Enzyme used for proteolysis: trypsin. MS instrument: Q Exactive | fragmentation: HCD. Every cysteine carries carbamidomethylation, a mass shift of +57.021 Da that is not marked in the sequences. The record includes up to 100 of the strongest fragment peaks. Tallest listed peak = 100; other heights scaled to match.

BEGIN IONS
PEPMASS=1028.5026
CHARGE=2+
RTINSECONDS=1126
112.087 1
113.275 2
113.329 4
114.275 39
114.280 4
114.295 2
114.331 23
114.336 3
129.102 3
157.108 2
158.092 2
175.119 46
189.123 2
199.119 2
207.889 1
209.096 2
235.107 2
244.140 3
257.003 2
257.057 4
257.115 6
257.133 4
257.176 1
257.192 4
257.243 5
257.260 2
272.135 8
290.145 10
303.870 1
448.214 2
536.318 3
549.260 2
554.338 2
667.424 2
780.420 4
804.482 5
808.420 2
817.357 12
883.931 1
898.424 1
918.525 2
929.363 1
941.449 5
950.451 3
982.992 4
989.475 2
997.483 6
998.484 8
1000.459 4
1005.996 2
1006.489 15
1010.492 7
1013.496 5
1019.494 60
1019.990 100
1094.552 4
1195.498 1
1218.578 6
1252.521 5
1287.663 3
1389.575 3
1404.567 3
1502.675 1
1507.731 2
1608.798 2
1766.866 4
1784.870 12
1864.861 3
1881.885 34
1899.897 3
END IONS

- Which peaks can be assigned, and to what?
  1019.990: prec-NH3++
1019.494: prec-H2O++
175.119: y1
1881.885: b19
290.145: y2
272.135: y2-H2O
804.482: b7
941.449: b19++
1252.521: y13
1766.866: b18
950.451: y19++
1899.897: y19
1389.575: y14
1864.861: b19-NH3
667.424: b6
918.525: b9
549.260: y5
448.214: y4
157.108: y1-H2O
1608.798: b16
158.092: y1-NH3
1507.731: b15
554.338: b5
1195.498: y12
112.087: R-NH3 immonium
1502.675: y15
883.931: b18++

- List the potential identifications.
    RVLGQLHGGPSSCSATGTN[Deamidated]R 99%

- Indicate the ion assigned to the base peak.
  m/z 1019.990 corresponds to prec-NH3++, i.e. the whole peptide after loss of ammonia.